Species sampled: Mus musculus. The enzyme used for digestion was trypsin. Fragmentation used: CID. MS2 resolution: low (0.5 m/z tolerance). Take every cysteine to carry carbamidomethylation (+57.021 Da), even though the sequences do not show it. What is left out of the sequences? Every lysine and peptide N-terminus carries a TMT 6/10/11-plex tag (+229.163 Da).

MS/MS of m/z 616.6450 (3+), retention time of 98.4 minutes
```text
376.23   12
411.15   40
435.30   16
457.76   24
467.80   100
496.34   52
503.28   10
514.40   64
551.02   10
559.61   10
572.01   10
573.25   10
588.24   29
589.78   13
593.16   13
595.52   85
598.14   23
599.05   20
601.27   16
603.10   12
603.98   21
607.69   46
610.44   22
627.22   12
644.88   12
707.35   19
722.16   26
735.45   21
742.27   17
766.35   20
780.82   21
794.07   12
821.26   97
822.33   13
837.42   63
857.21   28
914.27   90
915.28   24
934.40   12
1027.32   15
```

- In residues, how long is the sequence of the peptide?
  13 residues long.

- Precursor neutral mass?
  1846.913 Da, i.e. (m/z − 1.00728) × 3.

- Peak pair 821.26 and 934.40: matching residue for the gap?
  Taking the difference yields 113.14, in agreement with leucine or isoleucine (L/I), residue mass 113.08.

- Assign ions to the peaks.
  b5++ 411.15 | y3 435.30 | y7++ 457.76 | b6++ 467.80 | b7++ 496.34 | y8++ 514.40 | b9++ 627.22 | b10++ 707.35 | b4 722.16 | y5 742.27 | b11++ 780.82 | b5 821.26 | b5 iso1 822.33 | b12++ 837.42 | y6 857.21 | y7 914.27 | y7 iso1 915.28 | b6 934.40 | y8 1027.32

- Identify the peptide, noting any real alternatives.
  {"AEEYVLGDFCFLR": "99%"}

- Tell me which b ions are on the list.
  b4, b5, b6, b7, b9, b10, b11 and b12.